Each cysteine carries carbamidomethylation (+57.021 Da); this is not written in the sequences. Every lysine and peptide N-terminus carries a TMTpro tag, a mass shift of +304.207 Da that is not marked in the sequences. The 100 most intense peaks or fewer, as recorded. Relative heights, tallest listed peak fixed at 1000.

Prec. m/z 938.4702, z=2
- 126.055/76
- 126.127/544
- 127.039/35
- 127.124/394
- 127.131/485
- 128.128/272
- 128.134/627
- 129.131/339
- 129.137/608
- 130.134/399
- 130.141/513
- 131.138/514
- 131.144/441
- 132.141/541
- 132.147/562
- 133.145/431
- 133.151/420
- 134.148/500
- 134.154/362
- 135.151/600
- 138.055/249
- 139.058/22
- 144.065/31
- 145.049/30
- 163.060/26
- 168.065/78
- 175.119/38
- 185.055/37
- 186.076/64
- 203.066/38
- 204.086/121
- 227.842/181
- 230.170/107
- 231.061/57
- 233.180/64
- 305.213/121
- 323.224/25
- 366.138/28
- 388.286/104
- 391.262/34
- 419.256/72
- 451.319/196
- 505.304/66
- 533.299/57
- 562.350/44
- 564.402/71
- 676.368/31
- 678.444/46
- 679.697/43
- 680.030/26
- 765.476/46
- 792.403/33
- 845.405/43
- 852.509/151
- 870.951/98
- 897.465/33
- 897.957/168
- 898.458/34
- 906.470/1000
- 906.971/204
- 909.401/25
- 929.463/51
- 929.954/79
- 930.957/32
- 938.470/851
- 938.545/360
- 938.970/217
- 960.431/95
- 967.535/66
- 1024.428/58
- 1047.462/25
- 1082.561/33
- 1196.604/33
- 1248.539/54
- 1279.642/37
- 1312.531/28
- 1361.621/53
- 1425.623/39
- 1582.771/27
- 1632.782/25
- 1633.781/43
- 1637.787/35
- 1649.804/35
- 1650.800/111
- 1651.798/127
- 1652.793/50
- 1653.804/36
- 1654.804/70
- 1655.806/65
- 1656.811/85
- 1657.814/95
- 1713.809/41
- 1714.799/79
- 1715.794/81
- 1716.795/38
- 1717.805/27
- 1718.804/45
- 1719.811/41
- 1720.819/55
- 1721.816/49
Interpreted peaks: [(451.319, "y1 +K"), (564.402, "y2 +L"), (678.444, "y3 +N"), (765.476, "y4 +S"), (852.509, "y5 +S"), (967.535, "y6 +D"), (1082.561, "y7 +D"), (1196.604, "y8 +N"), (419.256, "b1 +N"), (533.299, "b2 +N"), (909.401, "b5 +M[Oxidation]ND"), (1024.428, "b6 +D"), (1312.531, "b9 +SSN"), (1425.623, "b10 +L"), (1279.642, "y9-CH4SO"), (845.405, "b5-CH4SO"), (960.431, "b6-CH4SO"), (1047.462, "b7-CH4SO"), (1248.539, "b9-CH4SO"), (1361.621, "b10-CH4SO"), (391.262, "a1"), (505.304, "a2"), (906.470, "prec-CH4SO(2+)"), (929.463, "prec-H2O(2+)"), (929.954, "prec-NH3(2+)"), (938.470, "prec(2+)"), (305.213, "tag ion"), (126.127, "tag reporter"), (127.124, "tag reporter"), (127.131, "tag reporter"), (128.128, "tag reporter"), (128.134, "tag reporter"), (129.131, "tag reporter"), (129.137, "tag reporter"), (130.134, "tag reporter"), (130.141, "tag reporter"), (131.138, "tag reporter"), (131.144, "tag reporter"), (132.141, "tag reporter"), (132.147, "tag reporter"), (133.145, "tag reporter"), (133.151, "tag reporter"), (134.148, "tag reporter"), (134.154, "tag reporter"), (135.151, "tag reporter"), (906.971, "prec-CH4SO(2+) isotope"), (938.970, "prec(2+) isotope")]
Possible sequences:
#1 NNM[Oxidation]NDDSSNLK - 0.99
PTMs: oxidation on M3
Formula: C63[13C]14H128N18[15N]4O29S
Monoisotopic mass: 1874.9289 Da
Species: Homo sapiens
Observed mass: 1874.926 Da
Order taken from the database: none

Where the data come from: Biological source: Homo sapiens. The sample: method: TMTpro 18-plex, Orbitrap HCD MS2. For digestion, trypsin was used. The technique used to fragment the peptides was HCD.